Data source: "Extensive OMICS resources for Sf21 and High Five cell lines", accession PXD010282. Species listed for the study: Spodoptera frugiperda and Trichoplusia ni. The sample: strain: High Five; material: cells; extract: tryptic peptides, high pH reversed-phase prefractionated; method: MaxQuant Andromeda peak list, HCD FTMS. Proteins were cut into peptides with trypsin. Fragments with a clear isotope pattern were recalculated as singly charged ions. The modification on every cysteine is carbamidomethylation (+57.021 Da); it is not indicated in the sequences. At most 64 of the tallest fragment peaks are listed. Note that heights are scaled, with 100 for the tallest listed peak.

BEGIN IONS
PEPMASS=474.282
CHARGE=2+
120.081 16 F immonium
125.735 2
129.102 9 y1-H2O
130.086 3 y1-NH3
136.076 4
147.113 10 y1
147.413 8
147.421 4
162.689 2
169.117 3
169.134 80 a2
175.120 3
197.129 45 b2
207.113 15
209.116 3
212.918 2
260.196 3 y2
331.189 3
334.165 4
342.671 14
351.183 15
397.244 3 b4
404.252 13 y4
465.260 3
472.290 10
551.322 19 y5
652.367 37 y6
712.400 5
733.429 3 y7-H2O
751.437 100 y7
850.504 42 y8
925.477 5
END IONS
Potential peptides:
  PVVTFGSLK: 98%
Modifications: none
Molecular formula: C45H74N10O12
Backbone bonds with an ion: 7 of 8
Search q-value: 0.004
Protein match: Endoplasmic reticulum resident protein 44 isoform X2 (LOC113504396, A0A7E5WP10)
Position in protein: 243-251
Specificity: one end was not made by the enzyme